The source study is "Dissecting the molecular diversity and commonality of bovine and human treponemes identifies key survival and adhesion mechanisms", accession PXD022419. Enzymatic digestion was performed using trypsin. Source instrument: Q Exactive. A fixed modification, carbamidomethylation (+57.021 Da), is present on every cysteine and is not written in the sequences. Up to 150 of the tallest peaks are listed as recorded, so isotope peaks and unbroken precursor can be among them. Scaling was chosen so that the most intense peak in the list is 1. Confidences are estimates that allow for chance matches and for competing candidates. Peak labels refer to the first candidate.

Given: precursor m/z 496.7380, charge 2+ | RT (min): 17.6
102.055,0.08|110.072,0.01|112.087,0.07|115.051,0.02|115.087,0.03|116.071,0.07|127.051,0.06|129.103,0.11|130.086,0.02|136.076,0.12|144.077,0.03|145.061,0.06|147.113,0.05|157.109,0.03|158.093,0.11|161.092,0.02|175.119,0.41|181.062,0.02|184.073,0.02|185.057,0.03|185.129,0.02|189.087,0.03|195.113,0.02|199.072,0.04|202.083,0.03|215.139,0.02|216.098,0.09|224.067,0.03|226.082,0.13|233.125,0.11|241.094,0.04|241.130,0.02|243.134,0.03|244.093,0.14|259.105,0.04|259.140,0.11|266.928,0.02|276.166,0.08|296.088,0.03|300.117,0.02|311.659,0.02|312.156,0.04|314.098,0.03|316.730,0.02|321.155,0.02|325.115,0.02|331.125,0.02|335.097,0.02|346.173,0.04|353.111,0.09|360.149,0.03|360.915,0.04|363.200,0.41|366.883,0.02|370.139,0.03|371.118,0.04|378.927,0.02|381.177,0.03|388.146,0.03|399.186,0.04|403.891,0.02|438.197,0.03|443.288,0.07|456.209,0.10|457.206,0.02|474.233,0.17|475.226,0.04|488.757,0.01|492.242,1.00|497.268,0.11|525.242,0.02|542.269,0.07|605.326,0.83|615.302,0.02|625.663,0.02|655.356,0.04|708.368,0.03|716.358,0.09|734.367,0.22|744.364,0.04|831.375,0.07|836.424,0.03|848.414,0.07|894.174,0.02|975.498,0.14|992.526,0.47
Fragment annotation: [(102.055, "imm(E)"), (112.087, "imm(R-NH3)"), (127.051, "b2-H2O"), (145.061, "b2"), (157.109, "y1-H2O"), (158.093, "y1-NH3"), (161.092, "internal ST-CO"), (175.119, "y1"), (184.073, "internal SN-H2O"), (189.087, "internal ST"), (202.083, "internal SN"), (215.139, "internal EI-CO"), (216.098, "internal NE-CO"), (226.082, "internal NE-H2O"), (241.094, "b3-H2O"), (243.134, "internal EI"), (244.093, "internal NE"), (259.105, "b3"), (259.140, "y2-NH3"), (276.166, "y2"), (331.125, "internal SNE"), (346.173, "y3-NH3"), (360.149, "a4"), (363.200, "y3"), (370.139, "b4-H2O"), (371.118, "b4-NH3"), (388.146, "b4"), (474.233, "y4-H2O"), (492.242, "y4"), (605.326, "y5"), (716.358, "y6-H2O"), (734.367, "y6"), (848.414, "y7")]
Potential peptides:
1. GSNEIESTR (99%)
PTMs: none | Monoisotopic mass: 991.4571 Da | Intensity explained: 64% | Bond coverage: 7 of 8 | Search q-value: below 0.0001 | Precursor neutral mass: 991.461 Da | Stretches of unproven order: G1-S2
Another precursor seems to contribute: RQQELYR, 2+, precursor 496.77. Ions: b4 542.269, b5 655.356, y5 708.368, y6 836.424